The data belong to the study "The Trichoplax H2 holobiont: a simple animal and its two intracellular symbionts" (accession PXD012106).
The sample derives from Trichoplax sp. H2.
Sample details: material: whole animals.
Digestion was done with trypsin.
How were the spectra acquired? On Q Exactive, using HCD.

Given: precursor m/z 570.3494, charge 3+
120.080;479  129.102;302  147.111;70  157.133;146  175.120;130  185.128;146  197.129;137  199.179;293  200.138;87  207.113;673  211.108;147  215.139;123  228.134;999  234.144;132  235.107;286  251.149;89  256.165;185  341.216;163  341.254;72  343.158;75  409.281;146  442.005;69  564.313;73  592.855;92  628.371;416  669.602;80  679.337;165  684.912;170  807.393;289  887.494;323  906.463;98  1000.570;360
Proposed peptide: LNLIAAILNDKELLR (0.99)
Monoisotopic mass: 1708.0247 Da
Bond coverage: 7 of 14
Order not fixed by the main ion series: L1-N2, A6-I7, N9-L14
Fragment annotation: 157.13: int IA-CO | 175.12: y1 | 185.13: int IA | 200.14: a2 | 211.11: b2-NH3 | 228.13: b2 | 256.17: int IAA | 341.22: b3 | 343.16: int LND | 592.86: y10²⁺ | 628.37: y11²⁺ | 684.91: y12²⁺ | 887.49: y7 | 1000.57: y8